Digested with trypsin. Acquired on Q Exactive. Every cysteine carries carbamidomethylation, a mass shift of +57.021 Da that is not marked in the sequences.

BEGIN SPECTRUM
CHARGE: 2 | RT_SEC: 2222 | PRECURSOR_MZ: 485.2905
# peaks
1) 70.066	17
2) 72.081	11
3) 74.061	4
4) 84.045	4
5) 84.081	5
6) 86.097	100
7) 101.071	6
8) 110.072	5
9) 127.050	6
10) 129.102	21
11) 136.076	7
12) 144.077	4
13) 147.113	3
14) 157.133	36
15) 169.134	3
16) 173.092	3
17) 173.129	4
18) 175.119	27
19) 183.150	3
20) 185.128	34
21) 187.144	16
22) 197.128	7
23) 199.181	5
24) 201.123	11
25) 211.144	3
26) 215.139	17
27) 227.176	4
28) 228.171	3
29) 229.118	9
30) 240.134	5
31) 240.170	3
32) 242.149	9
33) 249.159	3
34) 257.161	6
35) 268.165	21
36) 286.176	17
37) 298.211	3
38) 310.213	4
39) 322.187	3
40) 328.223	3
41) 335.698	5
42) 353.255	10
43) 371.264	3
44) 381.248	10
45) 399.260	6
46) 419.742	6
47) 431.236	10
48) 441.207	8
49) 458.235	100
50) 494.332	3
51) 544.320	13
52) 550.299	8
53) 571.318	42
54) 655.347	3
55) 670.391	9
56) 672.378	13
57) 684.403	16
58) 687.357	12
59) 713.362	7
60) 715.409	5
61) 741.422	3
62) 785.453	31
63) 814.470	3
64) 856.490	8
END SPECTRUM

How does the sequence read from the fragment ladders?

The neutral mass calculated from the precursor m/z 485.2905 and charge 2+ is 968.566 Da.

y series, read from the C-terminus, starting from water plus a proton (19.018):
y1 175.119: +156.101 = R
y(n) 458.235: +283.116 = a gap, perhaps P + W
y(n) 571.318: +113.083 = L/I
y(n) 684.403: +113.085 = L/I
y(n) 785.453: +101.050 = T
y(n) 856.490: +71.037 = A
Difference between MH+ and the last y ion: 113.08 = L/I

b fragments, read from the N-terminus, starting with one proton (1.007):
b2 185.128: +184.121 = a gap, perhaps A + L/I
b3 286.176: +101.048 = T
b4 399.260: +113.084 = L/I

Sequence with mass gaps: LATLL<gap 283.116>R. Read L as L or I.

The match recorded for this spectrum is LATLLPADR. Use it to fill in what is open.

283.116: PAD, 283.117 by calculation
Whole peptide: calculated 968.565 Da, measured 968.566.

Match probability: 99%
Fragment ions:
175.119,y1
458.235,y4
571.318,y5
684.403,y6
785.453,y7
856.490,y8
185.128,b2
286.176,b3
399.260,b4
441.207,y4-NH3
419.742,y8-H2O^2
268.165,b3-H2O
381.248,b4-H2O
494.332,b5-H2O
157.133,a2
371.264,a4
173.092,int. AT
183.150,int. LP-CO
187.144,int. TL-CO
197.128,int. TL-H2O
199.181,int. LL-CO
211.144,int. LP
215.139,int. TL
227.176,int. LL
310.213,int. TLL-H2O
328.223,int. TLL
70.066,immonium P
74.061,immonium T
86.097,immonium L/I